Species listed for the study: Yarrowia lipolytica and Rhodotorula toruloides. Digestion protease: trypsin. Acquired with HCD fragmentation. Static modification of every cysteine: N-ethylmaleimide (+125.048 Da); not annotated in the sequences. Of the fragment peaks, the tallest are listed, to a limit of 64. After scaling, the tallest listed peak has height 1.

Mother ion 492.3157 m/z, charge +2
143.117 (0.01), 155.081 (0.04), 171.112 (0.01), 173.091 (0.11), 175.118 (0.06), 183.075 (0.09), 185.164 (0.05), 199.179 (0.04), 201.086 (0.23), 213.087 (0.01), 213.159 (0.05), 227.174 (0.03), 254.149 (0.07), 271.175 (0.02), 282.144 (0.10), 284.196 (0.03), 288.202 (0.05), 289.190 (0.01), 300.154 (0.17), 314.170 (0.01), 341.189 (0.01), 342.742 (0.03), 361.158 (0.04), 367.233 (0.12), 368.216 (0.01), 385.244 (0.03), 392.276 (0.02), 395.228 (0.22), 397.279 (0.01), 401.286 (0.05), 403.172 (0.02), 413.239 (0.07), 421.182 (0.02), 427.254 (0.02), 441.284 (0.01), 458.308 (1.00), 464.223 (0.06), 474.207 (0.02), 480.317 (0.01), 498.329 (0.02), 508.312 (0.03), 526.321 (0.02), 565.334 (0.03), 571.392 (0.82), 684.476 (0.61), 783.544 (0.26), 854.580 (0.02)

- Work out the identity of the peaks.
  175.12 is y1 +R | 288.20 is y2 +L | 401.29 is y3 +L | 458.31 is y4 +G | 571.39 is y5 +L | 684.48 is y6 +L | 342.74 is y6++ | 783.54 is y7 +V | 392.28 is y7++ | 854.58 is y8 +A | 201.09 is b2 +EA | 300.15 is b3 +V | 413.24 is b4 +L | 526.32 is b5 +L | 271.18 is y2-NH3 | 441.28 is y4-NH3 | 183.08 is b2-H2O | 282.14 is b3-H2O | 395.23 is b4-H2O | 508.31 is b5-H2O | 565.33 is b6-H2O | 173.09 is a2 | 385.24 is a4 | 498.33 is a5 | 143.12 is int(AV-CO) | 171.11 is int(AV) | 185.16 is int(VL-CO) | 199.18 is int(LL-CO) | 213.16 is int(VL) | 227.17 is int(LL) | 284.20 is int(AVL) | 397.28 is int(AVLL)

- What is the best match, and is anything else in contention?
  EAVLLGLLR (prob. 0.99)

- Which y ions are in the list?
  y1, y2, y3, y4, y5, y6, y7 and y8.

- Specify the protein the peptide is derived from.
  RNA helicase (Rt10032_c04g2136, A0A511KCL5, Rhodotorula toruloides), residues 339 to 347 (other genes whose proteins hold it: 2).

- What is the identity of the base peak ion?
  m/z 458.308 is identified as y4, representing the last 4 residues (GLLR), charge 1+.

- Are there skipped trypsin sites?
  None were missed.